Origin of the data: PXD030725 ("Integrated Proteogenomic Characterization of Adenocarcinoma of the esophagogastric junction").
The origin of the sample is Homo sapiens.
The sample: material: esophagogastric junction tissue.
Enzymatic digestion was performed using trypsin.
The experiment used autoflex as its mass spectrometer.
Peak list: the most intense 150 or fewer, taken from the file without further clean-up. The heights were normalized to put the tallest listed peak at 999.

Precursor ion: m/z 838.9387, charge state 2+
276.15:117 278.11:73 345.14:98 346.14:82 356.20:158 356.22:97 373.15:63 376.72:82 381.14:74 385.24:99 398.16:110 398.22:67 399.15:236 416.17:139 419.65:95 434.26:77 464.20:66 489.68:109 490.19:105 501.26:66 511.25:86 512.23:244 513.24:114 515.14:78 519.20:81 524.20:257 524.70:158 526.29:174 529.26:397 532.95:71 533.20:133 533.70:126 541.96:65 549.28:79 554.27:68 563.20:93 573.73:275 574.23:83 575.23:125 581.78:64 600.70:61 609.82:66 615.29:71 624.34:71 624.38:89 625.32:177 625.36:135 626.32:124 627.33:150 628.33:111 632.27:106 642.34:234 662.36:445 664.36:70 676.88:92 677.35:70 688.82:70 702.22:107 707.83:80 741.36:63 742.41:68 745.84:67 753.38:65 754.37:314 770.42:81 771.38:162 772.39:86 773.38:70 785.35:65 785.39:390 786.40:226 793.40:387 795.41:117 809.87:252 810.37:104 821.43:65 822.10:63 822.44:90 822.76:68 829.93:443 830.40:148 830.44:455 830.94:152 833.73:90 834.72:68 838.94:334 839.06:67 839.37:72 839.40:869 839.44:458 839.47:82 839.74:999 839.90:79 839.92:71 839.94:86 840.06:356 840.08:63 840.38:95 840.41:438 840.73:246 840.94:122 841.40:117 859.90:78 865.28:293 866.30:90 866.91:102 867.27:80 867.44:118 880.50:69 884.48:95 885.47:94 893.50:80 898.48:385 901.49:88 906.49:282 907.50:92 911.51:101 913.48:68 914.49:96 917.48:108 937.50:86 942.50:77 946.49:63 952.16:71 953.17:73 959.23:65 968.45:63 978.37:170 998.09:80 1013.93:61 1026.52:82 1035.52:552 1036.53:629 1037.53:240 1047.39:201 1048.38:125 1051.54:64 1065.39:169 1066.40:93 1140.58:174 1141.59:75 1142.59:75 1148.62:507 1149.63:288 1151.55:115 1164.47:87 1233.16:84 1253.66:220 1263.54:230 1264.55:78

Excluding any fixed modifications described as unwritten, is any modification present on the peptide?
Yes, as follows: carbamidomethylation on C11.

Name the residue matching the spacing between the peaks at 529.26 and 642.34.
The gap is 113.08, which matches leucine or isoleucine (L/I), residue mass 113.08.

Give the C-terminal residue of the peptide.
R, arginine.

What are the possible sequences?
- QESALIEIMLC(+57.02)TIR (99%)

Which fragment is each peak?
y8 13C 1036.53 | y8 1035.52 | y9 1148.62 | p-18(2+) 13C 830.44 | y5 662.36 | p-18(2+) 829.93 | b5 529.26 | y6 793.40 | p(2+) 838.94 | b7-17 754.37 | y9 13C 1149.63 | y7 906.49 | b5-17 512.23 | y8 13C2 1037.53 | b4-17 399.15 | b6 642.34 | b6-17 625.32 | b7 771.38 | p-18(2+) 13C2 830.94 | b4 416.17 | b6-17 13C 626.32 | b8-17 867.44 | b5-17 13C 513.24 | b4-18 398.16 | internal-SALI 385.24 | b3 345.14 | internal-LIE 356.22 | b8 884.48 | y7 13C 907.50 | b5-18 511.25 | b7 13C 772.39 | y4 549.28 | b6-18 624.34 | b7-18 753.38

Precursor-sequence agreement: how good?
-0.5 ppm, based on a calculated m/z of 838.9391.

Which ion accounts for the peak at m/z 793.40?
At m/z 793.40: y6, corresponding to the last 6 residues (MLCTIR), charge 1+.